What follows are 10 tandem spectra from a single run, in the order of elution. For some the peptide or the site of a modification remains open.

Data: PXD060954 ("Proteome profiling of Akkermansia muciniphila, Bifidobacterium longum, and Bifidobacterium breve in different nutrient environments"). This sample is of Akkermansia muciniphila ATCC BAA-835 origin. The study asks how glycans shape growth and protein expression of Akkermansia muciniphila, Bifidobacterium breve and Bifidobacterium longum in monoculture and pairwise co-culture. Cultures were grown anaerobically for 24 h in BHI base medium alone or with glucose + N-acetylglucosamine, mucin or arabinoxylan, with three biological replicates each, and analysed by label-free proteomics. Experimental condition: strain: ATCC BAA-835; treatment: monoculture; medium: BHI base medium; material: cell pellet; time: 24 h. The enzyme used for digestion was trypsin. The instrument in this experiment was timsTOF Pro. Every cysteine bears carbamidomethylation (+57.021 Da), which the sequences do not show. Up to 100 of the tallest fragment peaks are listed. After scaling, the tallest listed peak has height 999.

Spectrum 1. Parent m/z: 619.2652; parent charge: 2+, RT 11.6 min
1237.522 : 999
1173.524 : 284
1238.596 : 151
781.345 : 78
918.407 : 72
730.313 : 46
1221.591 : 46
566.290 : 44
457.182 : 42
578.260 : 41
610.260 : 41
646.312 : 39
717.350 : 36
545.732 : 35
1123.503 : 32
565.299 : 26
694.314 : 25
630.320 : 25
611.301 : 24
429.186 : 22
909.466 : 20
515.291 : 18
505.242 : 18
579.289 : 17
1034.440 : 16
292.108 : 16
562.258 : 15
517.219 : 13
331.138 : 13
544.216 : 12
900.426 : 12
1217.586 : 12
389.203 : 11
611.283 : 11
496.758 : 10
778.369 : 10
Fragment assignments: parent = 1237.522, y7 = 781.345, y8 = 918.407, b4 = 457.182, parent-H2O^2+ = 610.260, y7-CH4SO = 717.350, y10^2+ = 545.732, y6 = 694.314, y6-CH4SO = 630.320, a4 = 429.186, y5-CH4SO = 515.291, y5 = 579.289, y5-NH3 = 562.258, y9^2+ = 517.219, b5 = 544.216
ID: FGDHSDVM[+15.9949]SAR (prob. 99%)
Mods: oxidation on M8
Protein match: Pyruvate flavodoxin/ferredoxin oxidoreductase domain protein (Amuc_0799, B2UQ98)
Order taken from the database: V7-R11

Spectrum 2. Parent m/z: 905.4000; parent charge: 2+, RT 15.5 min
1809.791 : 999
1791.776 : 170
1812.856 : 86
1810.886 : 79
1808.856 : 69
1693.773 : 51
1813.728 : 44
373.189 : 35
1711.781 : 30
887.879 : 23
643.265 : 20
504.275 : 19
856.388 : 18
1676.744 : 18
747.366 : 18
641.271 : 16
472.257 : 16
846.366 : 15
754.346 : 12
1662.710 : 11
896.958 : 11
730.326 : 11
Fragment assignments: parent = 1809.791, y5 = 643.265, y4 = 504.275, y14-H2O = 1676.744, b5 = 641.271, b6 = 754.346
ID: DPQYHIDGIQDSLER with an aluminium ion in place of three protons (+23.958 Da); the site is not settled (prob. 40%); or another sequence or form (prob. 60%)

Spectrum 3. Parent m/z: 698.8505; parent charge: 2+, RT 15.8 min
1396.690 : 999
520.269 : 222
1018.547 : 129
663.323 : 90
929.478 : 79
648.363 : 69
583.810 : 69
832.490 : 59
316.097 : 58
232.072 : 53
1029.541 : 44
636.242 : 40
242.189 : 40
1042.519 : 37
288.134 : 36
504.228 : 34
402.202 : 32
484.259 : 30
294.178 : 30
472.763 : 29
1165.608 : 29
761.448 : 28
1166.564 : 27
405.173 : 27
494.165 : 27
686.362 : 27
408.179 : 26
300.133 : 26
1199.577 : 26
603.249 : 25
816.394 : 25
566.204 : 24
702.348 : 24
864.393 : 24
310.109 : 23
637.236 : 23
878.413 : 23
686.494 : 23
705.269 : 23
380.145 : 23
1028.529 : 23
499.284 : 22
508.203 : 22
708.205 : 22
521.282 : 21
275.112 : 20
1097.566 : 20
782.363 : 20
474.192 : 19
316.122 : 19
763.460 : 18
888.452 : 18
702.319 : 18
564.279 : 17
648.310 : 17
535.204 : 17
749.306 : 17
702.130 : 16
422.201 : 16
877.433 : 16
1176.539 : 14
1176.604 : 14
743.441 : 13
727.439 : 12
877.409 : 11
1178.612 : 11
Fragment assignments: y4 = 520.269, y9 = 1018.547, y11^2+ = 663.323, y5 = 648.363, y7 = 832.490, b2 = 232.072, b6 = 636.242, y2 = 294.178, y10 = 1165.608, y6 = 761.448, int(FGEA) = 405.173, int(CFGE) = 494.165, y6-H2O = 743.441, b8 = 877.409
ID: ACFGEALKPEFK (prob. 99%)
Mods: only the fixed ones
Protein match: Serine hydroxymethyltransferase (glyA, B2UM06)
Order taken from the database: G4-E5, P9-E10, F11-K12

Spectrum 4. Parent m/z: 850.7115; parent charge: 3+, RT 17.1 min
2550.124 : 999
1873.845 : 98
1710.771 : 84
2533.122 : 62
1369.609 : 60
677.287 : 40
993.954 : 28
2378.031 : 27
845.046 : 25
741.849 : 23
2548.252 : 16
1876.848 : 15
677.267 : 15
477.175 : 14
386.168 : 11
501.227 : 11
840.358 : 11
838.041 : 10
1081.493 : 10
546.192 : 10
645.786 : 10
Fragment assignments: parent = 2550.124, y17 = 1873.845, y16 = 1710.771, y12 = 1369.609, b7 = 677.287, y18^2+ = 993.954, y22 = 2378.031, parent-NH3^3+ = 845.046, y13^2+ = 741.849, b5 = 477.175, b8 = 840.358, b6-H2O = 546.192
ID: ATGCSSIYGGNLPTTPWSHDSEGR (prob. 90%)
Mods: only the fixed ones
Protein match: Pyruvate flavodoxin/ferredoxin oxidoreductase domain protein (Amuc_0799, B2UQ98)
Order taken from the database: A1-T2, G3-S5, G9-N11, P13-R24

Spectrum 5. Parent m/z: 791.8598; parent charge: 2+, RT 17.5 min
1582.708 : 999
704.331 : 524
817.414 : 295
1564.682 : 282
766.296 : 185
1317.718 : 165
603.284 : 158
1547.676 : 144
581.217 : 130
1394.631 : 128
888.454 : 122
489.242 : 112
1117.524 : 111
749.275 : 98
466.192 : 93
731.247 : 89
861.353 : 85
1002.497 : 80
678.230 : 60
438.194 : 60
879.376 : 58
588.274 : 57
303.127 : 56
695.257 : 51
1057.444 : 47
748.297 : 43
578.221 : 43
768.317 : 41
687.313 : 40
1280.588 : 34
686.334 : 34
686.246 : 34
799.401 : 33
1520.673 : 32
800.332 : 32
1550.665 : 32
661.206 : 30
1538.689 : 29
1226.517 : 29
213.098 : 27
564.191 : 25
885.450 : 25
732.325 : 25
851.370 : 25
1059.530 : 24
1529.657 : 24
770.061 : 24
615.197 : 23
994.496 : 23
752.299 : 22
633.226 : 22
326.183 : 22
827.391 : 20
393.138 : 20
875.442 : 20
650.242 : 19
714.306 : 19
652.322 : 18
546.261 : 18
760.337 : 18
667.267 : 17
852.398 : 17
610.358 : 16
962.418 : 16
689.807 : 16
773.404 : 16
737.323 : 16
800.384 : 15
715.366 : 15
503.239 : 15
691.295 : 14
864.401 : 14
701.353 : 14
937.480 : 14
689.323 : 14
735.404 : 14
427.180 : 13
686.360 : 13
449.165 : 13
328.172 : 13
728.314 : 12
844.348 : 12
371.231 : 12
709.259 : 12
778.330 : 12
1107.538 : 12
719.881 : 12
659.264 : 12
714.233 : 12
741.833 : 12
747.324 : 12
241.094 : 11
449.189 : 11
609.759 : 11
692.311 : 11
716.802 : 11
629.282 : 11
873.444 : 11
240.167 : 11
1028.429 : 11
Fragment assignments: parent = 1582.708, y6 = 704.331, y7 = 817.414, b7 = 766.296, y5 = 603.284, b5 = 581.217, y12 = 1394.631, y8 = 888.454, y4 = 489.242, y10 = 1117.524, b7-NH3 = 749.275, b4 = 466.192, y9 = 1002.497, b6-NH3 = 678.230, a4 = 438.194, b8 = 879.376, b3 = 303.127, b6 = 695.257, b7-H2O = 748.297, y6-NH3 = 687.313, y11 = 1280.588, y6-H2O = 686.334, y7-H2O = 799.401, y2 = 213.098, b5-NH3 = 564.191, y13-H2O^2+ = 732.325, y3 = 326.183, int(NYD) = 393.138, a6 = 667.267, b9-H2O = 962.418, y7-NH3 = 800.384, b4-NH3 = 449.165
ID: TSNYDNAITNYLGH (prob. 99%)
Mods: none
Protein match: Bifunctional purine biosynthesis protein PurH (purH, B2URE6)
Order taken from the database: T1-S2, G13-H14

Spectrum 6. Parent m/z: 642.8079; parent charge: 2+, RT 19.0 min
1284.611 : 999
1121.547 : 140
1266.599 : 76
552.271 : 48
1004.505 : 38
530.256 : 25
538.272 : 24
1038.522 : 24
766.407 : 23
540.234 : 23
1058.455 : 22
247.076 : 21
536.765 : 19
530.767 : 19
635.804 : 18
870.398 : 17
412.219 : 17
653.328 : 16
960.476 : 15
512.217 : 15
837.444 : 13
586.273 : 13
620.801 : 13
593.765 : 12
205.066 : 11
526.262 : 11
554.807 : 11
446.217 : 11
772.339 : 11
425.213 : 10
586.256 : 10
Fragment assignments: y6 = 766.407, y4 = 540.234, b2 = 247.076, y5 = 653.328, y7 = 837.444, y3 = 425.213
ID: DMEAALLDYSR isolated at M+1 (prob. 85%); or another sequence or form (prob. 15%)
Mods: none
Protein match: Isoprenyl transferase (Amuc_1193, B2URD3)
Order taken from the database: D1-M2, E3-A4, Y9-R11

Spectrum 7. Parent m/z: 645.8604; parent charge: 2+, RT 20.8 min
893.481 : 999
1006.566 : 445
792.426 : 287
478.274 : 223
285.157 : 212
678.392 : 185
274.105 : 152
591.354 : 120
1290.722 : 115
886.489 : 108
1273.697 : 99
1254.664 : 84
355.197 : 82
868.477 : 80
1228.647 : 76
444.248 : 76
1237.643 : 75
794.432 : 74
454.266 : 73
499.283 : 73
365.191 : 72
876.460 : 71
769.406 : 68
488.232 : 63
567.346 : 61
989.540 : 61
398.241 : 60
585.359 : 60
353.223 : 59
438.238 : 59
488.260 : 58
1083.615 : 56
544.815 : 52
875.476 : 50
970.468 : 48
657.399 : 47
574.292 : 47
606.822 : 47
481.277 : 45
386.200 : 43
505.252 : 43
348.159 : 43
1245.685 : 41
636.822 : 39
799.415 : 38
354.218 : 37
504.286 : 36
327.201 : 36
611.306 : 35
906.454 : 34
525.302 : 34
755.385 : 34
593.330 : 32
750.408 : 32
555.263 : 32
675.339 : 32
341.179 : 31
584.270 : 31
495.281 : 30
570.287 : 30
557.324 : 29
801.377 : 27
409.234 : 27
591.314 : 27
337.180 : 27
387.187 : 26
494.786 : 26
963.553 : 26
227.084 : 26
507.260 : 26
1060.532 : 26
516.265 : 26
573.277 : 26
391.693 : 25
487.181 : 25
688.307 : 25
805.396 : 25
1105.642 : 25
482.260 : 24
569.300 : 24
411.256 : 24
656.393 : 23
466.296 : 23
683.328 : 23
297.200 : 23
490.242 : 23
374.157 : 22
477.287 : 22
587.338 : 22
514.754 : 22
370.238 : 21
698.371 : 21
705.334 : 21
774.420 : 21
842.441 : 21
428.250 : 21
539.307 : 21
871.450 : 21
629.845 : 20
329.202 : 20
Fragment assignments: y7 = 893.481, y8 = 1006.566, y6 = 792.426, y3 = 478.274, b3 = 285.157, y5 = 678.392, y4 = 591.354, b5 = 499.283, y2 = 365.191, y7-NH3 = 876.460, y8-NH3 = 989.540, b4 = 398.241, y7-H2O^2+ = 438.238, y9-NH3^2+ = 544.815, y7-H2O = 875.476, b5-H2O = 481.277, int(NVL) = 327.201, y8-NH3^2+ = 495.281, y8-H2O^2+ = 494.786, y9 = 1105.642, b5-NH3 = 482.260, b7-NH3 = 683.328, y6-H2O = 774.420, int(NVLT) = 428.250
ID: ANVLTNSLLW[+3.9949]R (prob. 90%)
Mods: oxidation to kynurenine on W10
Protein match: 3-isopropylmalate dehydrogenase (leuB, B2UQ84)
Order taken from the database: A1-N2, W10-R11

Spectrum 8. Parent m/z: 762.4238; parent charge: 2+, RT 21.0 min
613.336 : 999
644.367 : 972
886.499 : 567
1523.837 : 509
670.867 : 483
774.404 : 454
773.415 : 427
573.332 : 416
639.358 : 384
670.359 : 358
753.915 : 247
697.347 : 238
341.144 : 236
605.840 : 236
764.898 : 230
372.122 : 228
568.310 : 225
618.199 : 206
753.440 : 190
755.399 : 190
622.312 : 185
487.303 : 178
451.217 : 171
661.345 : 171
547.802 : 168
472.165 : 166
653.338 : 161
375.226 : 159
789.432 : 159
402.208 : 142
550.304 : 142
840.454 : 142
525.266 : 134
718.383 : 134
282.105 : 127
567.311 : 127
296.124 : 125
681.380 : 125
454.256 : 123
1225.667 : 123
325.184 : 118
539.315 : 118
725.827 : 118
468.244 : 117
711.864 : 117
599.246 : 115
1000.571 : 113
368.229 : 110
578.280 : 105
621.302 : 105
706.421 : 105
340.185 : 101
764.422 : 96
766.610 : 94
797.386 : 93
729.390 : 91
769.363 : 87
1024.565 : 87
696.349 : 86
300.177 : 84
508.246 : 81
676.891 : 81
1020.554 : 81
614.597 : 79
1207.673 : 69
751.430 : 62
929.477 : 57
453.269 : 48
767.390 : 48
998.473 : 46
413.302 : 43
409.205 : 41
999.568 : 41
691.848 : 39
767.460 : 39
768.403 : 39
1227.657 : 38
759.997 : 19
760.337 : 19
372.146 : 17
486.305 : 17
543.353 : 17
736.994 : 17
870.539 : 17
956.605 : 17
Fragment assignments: y11^2+ = 613.336, y6 = 644.367, y8 = 886.499, parent = 1523.837, y7 = 773.415, y5 = 573.332, y12^2+ = 670.359, parent-NH3^2+ = 753.915, int(NPE) = 341.144, y7-H2O = 755.399, y12-H2O^2+ = 661.345, b5 = 525.266, y13-NH3^2+ = 718.383, y11 = 1225.667, int(LNP) = 325.184, int(PEL) = 340.185, b5-NH3 = 508.246, b10-H2O = 1020.554, y11-H2O = 1207.673, b7 = 751.430, int(PELL) = 453.269, y9 = 999.568, y4 = 486.305
ID: ALNPELLEASITPR (prob. 99%)
Mods: none
Protein match: Aminotransferase (Amuc_1771, B2UMN3)
Order taken from the database: A1-L2, P4-E5, I11-R14

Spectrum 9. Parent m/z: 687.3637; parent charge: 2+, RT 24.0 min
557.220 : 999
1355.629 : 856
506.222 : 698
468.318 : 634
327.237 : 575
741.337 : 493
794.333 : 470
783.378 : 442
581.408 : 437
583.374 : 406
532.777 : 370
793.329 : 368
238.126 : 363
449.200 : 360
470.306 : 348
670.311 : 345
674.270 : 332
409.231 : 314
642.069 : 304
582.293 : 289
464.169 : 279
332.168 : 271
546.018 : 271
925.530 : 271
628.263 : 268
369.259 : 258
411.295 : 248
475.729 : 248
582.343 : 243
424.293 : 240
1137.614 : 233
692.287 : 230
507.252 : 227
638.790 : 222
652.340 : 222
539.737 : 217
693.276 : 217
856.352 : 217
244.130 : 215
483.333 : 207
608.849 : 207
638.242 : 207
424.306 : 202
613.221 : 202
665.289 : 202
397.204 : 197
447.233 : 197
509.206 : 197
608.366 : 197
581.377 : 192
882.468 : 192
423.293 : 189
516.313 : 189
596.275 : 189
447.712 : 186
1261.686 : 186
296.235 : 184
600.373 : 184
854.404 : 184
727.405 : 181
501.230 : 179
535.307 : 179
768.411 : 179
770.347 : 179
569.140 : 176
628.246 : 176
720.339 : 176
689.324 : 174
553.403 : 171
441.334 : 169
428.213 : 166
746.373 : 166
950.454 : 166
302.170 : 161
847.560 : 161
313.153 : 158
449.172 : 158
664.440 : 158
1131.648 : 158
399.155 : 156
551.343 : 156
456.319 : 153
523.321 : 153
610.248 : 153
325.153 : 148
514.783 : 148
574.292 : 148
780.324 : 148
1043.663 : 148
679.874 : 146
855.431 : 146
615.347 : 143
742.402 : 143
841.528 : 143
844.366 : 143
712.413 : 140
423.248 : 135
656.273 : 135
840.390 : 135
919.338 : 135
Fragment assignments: y5 = 506.222, b5 = 468.318, b6 = 581.408, y8 = 793.329, y4 = 449.200, y7-H2O = 674.270, b10 = 925.530, b12 = 1137.614, y7 = 692.287, a6 = 553.403, b7-H2O = 664.440
ID: VGVVILTGEGPDAF (prob. 75%); or another sequence or form (prob. 25%)

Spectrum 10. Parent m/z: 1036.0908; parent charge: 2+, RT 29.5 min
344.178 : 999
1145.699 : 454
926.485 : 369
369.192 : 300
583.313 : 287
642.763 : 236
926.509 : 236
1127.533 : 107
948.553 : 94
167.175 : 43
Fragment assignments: b11 = 1145.699, y8 = 926.509
ID: HLSLRPGSALIRQMGGLHK (prob. 30%); or another sequence or form (prob. 70%)